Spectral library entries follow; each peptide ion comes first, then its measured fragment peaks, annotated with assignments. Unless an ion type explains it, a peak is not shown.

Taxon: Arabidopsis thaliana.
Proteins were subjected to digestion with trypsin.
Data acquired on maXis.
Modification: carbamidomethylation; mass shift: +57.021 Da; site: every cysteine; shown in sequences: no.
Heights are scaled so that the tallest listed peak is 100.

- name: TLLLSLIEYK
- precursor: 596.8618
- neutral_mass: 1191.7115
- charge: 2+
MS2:
215.143 <47.6> (b2)
310.176 <68.1> (y2)
314.209 <39.1> (int. LLS)
328.222 <20.7> (b3)
421.204 <21.0> (y3-H2O)
427.291 <23.5> (int. LLLS)
439.214 <56.8> (y3)
528.336 <23.2> (b5)
552.305 <45.5> (y4)
752.416 <100.0> (y6)
978.590 <22.2> (y8)
How sure: very strong

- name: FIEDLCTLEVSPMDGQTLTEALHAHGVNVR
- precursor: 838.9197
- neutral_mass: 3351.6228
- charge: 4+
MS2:
233.164 <13.4> (a2)
344.127 <10.9> (int. PMD)
544.323 <16.3> (y5)
618.317 <11.6> (b5)
652.345 <12.0> (y12++)
681.380 <15.2> (y6)
682.676 <17.9> (y19+++)
711.687 <12.6> (y20+++)
752.415 <12.4> (y7)
823.445 <21.8> (y15++)
851.951 <27.5> (y16++)
861.387 <11.3> (b7-H2O)
879.387 <18.7> (b7)
889.474 <26.1> (y8)
900.466 <16.7> (y17-H2O++)
909.465 <39.2> (y17++)
992.475 <15.8> (b8)
1023.511 <100.0> (y19++)
1067.027 <41.9> (y20++)
1073.591 <13.6> (y10)
1121.519 <11.2> (b9)
How sure: strong

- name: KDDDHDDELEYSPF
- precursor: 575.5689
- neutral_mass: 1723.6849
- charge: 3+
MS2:
263.139 <100.0> (y2)
359.157 <7.1> (b3)
474.182 <7.4> (b4)
477.163 <10.0> (b8-NH3++)
485.671 <18.8> (b8++)
542.214 <17.5> (b9++)
606.736 <42.8> (b10++)
726.272 <5.6> (b6)
841.287 <8.0> (b7)
952.322 <7.7> (b8-H2O)
970.335 <17.4> (b8)
1083.422 <22.9> (b9)
1194.463 <5.6> (b10-H2O)
1212.465 <17.2> (b10)
1213.466 <17.7> (b10 isotope)
How sure: very strong